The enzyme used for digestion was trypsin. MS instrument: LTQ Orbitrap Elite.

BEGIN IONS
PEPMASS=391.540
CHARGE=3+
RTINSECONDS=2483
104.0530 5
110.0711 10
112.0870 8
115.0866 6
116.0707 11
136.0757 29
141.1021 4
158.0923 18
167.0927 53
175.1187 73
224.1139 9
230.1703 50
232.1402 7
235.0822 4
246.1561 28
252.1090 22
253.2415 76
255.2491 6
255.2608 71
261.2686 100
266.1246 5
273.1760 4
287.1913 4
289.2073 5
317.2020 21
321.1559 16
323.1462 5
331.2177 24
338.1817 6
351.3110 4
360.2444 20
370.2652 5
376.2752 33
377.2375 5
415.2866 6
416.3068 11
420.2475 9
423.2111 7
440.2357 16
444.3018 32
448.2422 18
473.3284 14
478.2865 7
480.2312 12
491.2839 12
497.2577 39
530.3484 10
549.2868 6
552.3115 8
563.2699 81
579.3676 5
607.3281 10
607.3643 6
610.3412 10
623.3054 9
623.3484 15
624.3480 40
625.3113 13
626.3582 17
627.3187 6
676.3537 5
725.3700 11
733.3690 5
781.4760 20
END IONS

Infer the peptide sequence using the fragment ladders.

At charge 3+, a precursor m/z of 391.540 gives a neutral mass of 1171.598 Da.

y ions read from the C-terminal end; the starting point is water plus a proton (19.018):
y1 175.1187: +156.1009 = R
y2 246.1561: +71.0374 = A
y3 440.2357: +194.0796 = H(+57.02)
y4 497.2577: +57.0220 = G
y5 610.3412: +113.0835 = L/I
y6 725.3700: +115.0288 = D
Difference between MH+ and the last y ion: 447.24 = a mass that would fit A + M(+15.99), or M + S, after taking off the terminal +229.16

b ions, from the N-terminus, starting at a proton (1.007):
b1 317.2020: +316.1947 = S with the terminal +229.16
b2 448.2422: +131.0402 = M
b3 563.2699: +115.0277 = D
b4 676.3537: +113.0838 = L/I
b5 733.3690: +57.0153 = G
What is left from the last b ion to MH+ less water: 421.23 = an unassigned stretch

The peptide assignment is (tmt)-SMDLGH(cam)AR, for which the calculated mass is 1171.597 Da. The masses do not tell L from I, so that choice is not read from the ladders.

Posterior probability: 90%
Assigned peaks:
563.27: b3
175.12: y1
230.17: intact tag
497.26: y4
246.16: y2
317.20: b1
448.24: b2
158.09: y1-NH3
440.24: y3
480.23: y4-NH3
725.37: y6
110.07: imm H
610.34: y5
420.25: a2
112.09: imm R-NH3
423.21: y3-NH3
289.21: a1
676.35: b4
323.15: int. GH(cam)A
733.37: b5
104.05: imm M